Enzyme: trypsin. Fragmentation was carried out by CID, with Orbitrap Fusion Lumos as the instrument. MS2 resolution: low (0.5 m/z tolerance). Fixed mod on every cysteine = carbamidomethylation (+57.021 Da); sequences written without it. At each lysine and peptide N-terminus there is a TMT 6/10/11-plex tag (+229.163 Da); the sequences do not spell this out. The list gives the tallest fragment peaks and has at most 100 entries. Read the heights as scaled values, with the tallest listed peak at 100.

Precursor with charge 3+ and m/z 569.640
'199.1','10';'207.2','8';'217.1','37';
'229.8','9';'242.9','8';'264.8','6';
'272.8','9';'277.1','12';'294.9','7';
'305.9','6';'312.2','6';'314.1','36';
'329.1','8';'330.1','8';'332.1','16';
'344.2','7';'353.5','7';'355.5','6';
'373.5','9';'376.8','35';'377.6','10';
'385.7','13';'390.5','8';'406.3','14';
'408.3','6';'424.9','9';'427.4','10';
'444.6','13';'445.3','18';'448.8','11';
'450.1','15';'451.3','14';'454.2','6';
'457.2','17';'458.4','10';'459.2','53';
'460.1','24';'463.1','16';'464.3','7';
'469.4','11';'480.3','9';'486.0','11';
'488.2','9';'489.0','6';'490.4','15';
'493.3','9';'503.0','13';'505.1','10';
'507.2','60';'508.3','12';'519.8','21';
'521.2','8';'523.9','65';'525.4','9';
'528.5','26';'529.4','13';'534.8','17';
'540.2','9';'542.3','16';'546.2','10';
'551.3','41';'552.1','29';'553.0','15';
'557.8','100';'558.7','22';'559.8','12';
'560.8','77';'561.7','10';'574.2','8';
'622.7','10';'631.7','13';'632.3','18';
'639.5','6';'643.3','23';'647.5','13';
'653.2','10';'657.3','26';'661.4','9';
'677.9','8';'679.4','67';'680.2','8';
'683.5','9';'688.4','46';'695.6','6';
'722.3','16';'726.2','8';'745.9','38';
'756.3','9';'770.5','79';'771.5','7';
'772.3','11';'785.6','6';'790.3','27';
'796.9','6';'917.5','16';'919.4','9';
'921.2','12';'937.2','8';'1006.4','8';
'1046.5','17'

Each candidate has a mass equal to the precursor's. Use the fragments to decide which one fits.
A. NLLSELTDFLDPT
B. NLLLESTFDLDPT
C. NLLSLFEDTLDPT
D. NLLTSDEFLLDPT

Answer: C, NLLSLFEDTLDPT.

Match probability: 99%
What each peak is:
199.1	y2-H2O
217.1	y2
314.1	y3-H2O
332.1	y3
344.2	b1
457.2	b2
459.2	b6^2
523.9	b7^2
546.2	y5
657.3	b4
679.4	b10-H2O^2
688.4	b10^2
745.9	b11^2
770.5	b5
771.5	b5+i
785.6	b12-H2O^2
790.3	y7
917.5	b6
1046.5	b7